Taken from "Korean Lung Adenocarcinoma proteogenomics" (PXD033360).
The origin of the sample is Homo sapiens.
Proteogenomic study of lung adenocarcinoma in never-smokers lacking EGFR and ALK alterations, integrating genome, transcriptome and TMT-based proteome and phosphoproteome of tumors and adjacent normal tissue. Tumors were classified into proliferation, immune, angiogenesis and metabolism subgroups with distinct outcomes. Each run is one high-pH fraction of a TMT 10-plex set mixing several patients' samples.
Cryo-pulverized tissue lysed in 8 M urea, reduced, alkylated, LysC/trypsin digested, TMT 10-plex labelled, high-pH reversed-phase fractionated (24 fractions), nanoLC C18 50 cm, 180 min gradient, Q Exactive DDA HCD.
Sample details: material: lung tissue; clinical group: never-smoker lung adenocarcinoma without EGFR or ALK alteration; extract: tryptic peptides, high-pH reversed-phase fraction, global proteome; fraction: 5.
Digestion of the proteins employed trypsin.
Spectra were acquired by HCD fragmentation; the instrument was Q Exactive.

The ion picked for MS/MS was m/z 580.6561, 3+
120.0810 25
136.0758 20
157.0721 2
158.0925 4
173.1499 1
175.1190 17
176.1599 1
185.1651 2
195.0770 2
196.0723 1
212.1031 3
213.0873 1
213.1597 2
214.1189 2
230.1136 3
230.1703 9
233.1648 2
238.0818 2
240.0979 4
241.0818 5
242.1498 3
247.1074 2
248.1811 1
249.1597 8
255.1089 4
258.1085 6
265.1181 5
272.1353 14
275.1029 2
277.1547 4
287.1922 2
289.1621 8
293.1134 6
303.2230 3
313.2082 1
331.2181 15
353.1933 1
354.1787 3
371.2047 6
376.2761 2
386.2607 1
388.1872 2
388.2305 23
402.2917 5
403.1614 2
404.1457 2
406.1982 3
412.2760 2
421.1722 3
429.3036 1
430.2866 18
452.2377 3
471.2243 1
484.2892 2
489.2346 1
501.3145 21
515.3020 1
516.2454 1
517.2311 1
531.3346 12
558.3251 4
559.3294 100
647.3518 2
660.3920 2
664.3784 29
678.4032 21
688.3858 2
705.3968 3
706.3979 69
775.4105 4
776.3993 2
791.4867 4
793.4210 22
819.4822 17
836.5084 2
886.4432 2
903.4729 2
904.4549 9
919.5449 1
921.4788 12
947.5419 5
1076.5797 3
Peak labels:
175.12: y1
289.16: y2
388.23: y3
501.31: y4
664.38: y5
793.42: y6
921.48: y7
331.22: b1
430.29: b2
559.33: b3
706.40: b4
819.48: b5
947.54: b6
1076.58: b7
158.09: y1-17
272.14: y2-17
371.20: y3-17
484.29: y4-17
647.35: y5-17
775.41: y6-18
776.40: y6-17
903.47: y7-18
904.45: y7-17
452.24: y7-18^2+
412.28: b2-18
688.39: b4-18
303.22: a1
402.29: a2
531.33: a3
678.40: a4
791.49: a5
919.54: a6
185.17: internal IV-28
213.16: internal IV
214.12: internal VN
230.11: internal QE-28
240.10: internal QE-18
242.15: internal LQ
249.16: internal YI-28
258.11: internal QE
265.12: internal EY-28
275.10: internal EY-18
277.15: internal YI
293.11: internal EY
388.19: internal EYI-18
403.16: internal QEY-18
406.20: internal EYI
421.17: internal QEY
120.08: immonium F
136.08: immonium Y
230.17: intact tag
Best match: (+229.16)-TVEFLQEYIVNR
ID confidence: 0.99
Close rivals: nothing close
PTMs: a TMT 6/10/11-plex tag on the N-terminus
Neutral mass: 1738.946 Da